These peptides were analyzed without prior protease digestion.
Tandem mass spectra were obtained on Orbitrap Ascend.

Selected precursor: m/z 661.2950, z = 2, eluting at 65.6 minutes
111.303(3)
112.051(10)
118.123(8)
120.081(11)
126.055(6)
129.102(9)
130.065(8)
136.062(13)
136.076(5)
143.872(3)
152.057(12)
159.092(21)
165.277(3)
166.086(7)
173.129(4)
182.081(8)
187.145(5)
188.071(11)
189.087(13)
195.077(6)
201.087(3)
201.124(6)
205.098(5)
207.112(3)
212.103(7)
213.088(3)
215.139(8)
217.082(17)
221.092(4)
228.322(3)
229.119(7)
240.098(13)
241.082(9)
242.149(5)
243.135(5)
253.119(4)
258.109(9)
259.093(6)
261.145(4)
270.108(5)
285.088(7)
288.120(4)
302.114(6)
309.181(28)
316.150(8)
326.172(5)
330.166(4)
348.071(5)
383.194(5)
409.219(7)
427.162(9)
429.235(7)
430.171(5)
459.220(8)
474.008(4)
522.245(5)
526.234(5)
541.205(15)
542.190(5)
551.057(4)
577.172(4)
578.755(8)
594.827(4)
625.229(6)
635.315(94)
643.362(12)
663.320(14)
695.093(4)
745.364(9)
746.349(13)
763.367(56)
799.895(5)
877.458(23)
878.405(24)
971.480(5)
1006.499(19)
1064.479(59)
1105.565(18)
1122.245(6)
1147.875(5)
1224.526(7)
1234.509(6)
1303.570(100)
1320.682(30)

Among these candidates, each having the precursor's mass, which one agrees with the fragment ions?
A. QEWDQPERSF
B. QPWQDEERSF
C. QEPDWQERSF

A fits best. Matched b and y ions: 9 for A, 4 for B and 6 for C.

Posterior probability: 0.99
Peak labels:
y(1): 166.086
y(2): 253.119
y(3): 409.219
y(5): 635.315
y(6): 763.367
y(7): 878.405
y(8): 1064.479
b(2): 258.109
b(9)^2: 578.755
y(6)-H2O: 745.364
y(6)-NH3: 746.349
b(2)-H2O: 240.098
b(2)-NH3: 241.082
b(3)-NH3: 427.162
b(4)-H2O: 541.205
b(4)-NH3: 542.190
b(8)-H2O^2: 526.234
internal WDQ: 430.171
F immonium: 120.081
W immonium: 159.092